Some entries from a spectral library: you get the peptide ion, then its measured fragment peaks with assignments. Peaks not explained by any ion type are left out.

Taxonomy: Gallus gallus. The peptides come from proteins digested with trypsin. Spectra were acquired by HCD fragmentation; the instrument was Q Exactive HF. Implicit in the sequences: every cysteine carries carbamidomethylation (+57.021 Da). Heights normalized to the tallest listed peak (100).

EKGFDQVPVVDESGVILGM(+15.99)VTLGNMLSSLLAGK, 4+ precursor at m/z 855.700
120.08=66.1 imm F
129.10=45.6 y1-H2O
147.11=23.8 y1
169.13=58.0 int(VP-CO)
187.14=16.5 int(TL-CO)
197.13=73.0 int(VP)
201.12=18.2 int(VT)
204.13=60.7 y2
205.06=25.3 int(GM(+15.99))
215.14=14.3 int(TL)
240.13=15.9 b2-H2O
242.15=14.8 int(LAG)
245.08=17.9 int(DE)
275.17=56.3 y3
296.20=23.4 int(VPV)
318.15=22.4 int(LGM(+15.99))
388.26=32.7 y4
405.18=13.9 int(GM(+15.99)VT)
411.22=39.7 int(PVVD)
540.27=21.1 int(PVVDE)
588.38=24.3 y6
675.41=87.9 y7
705.32=18.7 b6
786.38=46.7 b7-H2O
788.50=72.3 y8
804.39=100.0 b7
919.53=22.7 y9
982.50=14.2 b9-H2O
1000.51=46.2 b9
1033.57=22.6 y10
1049.53=14.0 b20-H2O++
1073.57=13.7 y11-NH3
1090.59=95.2 y11
1099.58=22.4 b10
1203.68=35.2 y12
1214.61=15.6 b11
1304.73=34.3 y13
Estimated confidence: 0.99

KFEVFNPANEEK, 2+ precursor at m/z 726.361
120.08=15.9 imm F
129.10=100.0 y1-H2O
130.09=12.1 y1-NH3
141.10=5.0 int(PA-CO)
147.11=18.1 y1
169.10=3.9 int(PA)
244.09=4.5 int(NE)
258.15=8.8 y2-H2O
259.14=4.9 b2-NH3
262.12=3.5 int(FN)
277.12=8.1 int(FE)
283.14=7.8 int(NPA)
388.19=4.4 b3-NH3
405.21=10.4 b3
412.18=6.6 int(PANE)
476.29=5.6 a4
502.22=3.2 y4-NH3
504.28=6.7 b4
519.24=11.8 y4
541.22=5.9 int(PANEE)
651.35=5.2 b5
669.32=4.0 y6-H2O
670.31=7.7 y6-NH3
687.33=46.0 y6
748.37=7.0 b6-NH3
765.39=8.7 b6
784.35=4.0 y7-NH3
801.38=14.8 y7
933.48=3.6 b8
948.44=21.2 y8
1158.55=3.7 b10-H2O
1159.54=3.7 b10-NH3
1176.56=17.8 b10
1323.62=11.2 y11
Estimated confidence: 0.99

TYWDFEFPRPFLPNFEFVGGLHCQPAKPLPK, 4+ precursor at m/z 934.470
120.08=26.6 imm F
129.10=16.2 y1-H2O
136.08=19.8 imm Y
147.11=6.3 y1
159.09=51.9 imm W
183.15=4.0 int(LP-CO)
211.14=2.7 int(LP)
212.10=6.9 int(PN)
226.16=8.2 y2-H2O
237.12=100.0 a2
244.17=45.0 y2
249.12=4.4 int(FE-CO)
265.12=17.2 b2
277.12=5.0 int(FE)
297.19=4.1 int(PAK)
302.11=7.1 int(WD)
392.14=2.4 int(DFE)
454.30=17.1 y4
465.18=2.5 int(YWD)
488.21=3.9 int(PNFE)
507.33=4.2 int(PAKPL)
566.22=3.3 b4
582.40=2.6 y5
588.33=6.3 y10++
701.89=6.5 y13++
750.49=10.2 y7
824.95=4.7 y15++
889.48=3.4 y16++
916.17=3.8 y24+++
963.01=2.6 y17++
965.19=3.8 y25+++
1008.20=2.7 y26+++
1008.53=5.7 y26+++ 13C
1038.58=7.2 y9
1057.23=4.4 y27+++
1068.56=4.8 y19++
1095.57=7.0 y28+++
1157.59=8.1 y29+++
1175.64=6.1 y10
1402.76=7.4 y13
Estimated confidence: 0.99

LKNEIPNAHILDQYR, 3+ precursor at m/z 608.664
136.08=46.6 imm Y
158.09=13.6 y1-NH3
175.12=54.2 y1
225.16=15.3 b2-NH3
242.18=56.9 b2
283.14=43.9 int(PNA)
356.22=11.2 b3
357.18=51.7 int(NEI)
420.20=13.7 int(PNAH)
466.24=64.8 y3
581.27=31.7 y4
694.35=77.9 y5
807.44=66.1 y6
944.49=43.0 y7
1015.54=18.4 y8
1129.57=13.5 y9
1226.64=100.0 y10
Estimated confidence: 0.99